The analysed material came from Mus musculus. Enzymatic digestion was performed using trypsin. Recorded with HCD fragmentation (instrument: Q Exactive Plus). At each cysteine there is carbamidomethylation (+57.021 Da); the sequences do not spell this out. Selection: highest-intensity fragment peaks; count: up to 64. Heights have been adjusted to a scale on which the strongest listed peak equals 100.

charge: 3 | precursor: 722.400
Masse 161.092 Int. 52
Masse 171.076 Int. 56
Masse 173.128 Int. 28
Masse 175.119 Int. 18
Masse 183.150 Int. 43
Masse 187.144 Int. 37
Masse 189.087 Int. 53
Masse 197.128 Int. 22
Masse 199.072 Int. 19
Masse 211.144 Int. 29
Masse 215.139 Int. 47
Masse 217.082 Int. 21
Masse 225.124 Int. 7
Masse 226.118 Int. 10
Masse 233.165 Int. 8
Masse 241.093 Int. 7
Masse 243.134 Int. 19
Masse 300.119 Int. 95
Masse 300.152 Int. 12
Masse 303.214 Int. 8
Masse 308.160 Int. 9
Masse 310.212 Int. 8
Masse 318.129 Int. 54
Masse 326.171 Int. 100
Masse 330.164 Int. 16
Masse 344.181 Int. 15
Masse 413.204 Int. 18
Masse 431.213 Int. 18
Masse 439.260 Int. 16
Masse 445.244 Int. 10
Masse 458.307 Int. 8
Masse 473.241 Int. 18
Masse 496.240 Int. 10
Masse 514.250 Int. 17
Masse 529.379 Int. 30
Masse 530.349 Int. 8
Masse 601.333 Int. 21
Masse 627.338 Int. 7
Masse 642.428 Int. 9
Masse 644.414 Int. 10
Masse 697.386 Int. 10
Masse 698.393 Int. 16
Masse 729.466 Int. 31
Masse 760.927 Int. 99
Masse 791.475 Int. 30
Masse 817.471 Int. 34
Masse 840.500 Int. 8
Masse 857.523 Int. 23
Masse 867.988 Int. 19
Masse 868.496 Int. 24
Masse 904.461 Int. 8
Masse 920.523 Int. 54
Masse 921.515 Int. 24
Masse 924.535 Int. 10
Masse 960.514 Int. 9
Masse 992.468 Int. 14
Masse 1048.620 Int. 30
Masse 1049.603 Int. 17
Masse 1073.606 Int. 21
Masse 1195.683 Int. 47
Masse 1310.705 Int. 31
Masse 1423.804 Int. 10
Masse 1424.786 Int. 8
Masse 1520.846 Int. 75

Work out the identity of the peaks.
303.214 is y2 +RK, 529.379 is y4 +LL, 644.414 is y5 +D, 791.475 is y6 +F, 920.523 is y7 +E, 1048.620 is y8 +K, 1195.683 is y9 +F, 1310.705 is y10 +D, 1423.804 is y11 +L, 1520.846 is y12 +P, 760.927 is y12^2+, 817.471 is y13^2+ +L, 867.988 is y14^2+ +T, 924.535 is y15^2+ +L, 189.087 is b2 +TS, 318.129 is b3 +E, 431.213 is b4 +L, 171.076 is b2-H2O, 300.119 is b3-H2O, 413.204 is b4-H2O, 514.250 is b5-H2O, 627.338 is b6-H2O, 161.092 is a2, 183.150 is int. LP-CO, 187.144 is int. LT-CO, 197.128 is int. LT-H2O, 199.072 is int. SE-H2O, 211.144 is int. LP, 215.139 is int. LT, 217.082 is int. SE, 225.124 is int. EL-H2O, 243.134 is int. EL, 326.171 is int. PLD, 330.164 is int. SEL, 344.181 is int. ELT, 473.241 is int. PLDF, 601.333 is int. PLDFK, 868.496 is y14^2+ isotope

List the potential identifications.
1. TSELTLPLDFKEFDLLRK 99%

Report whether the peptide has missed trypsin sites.
2, on the C-terminal side of K11 and R17.

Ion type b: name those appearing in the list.
b2, b3 and b4.

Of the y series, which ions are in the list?
y2, y4, y5, y6, y7, y8, y9, y10, y11, y12, y13, y14 and y15.

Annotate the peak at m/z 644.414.
m/z 644.414 is due to y5, that is, the last 5 residues (DLLRK), charge 1+.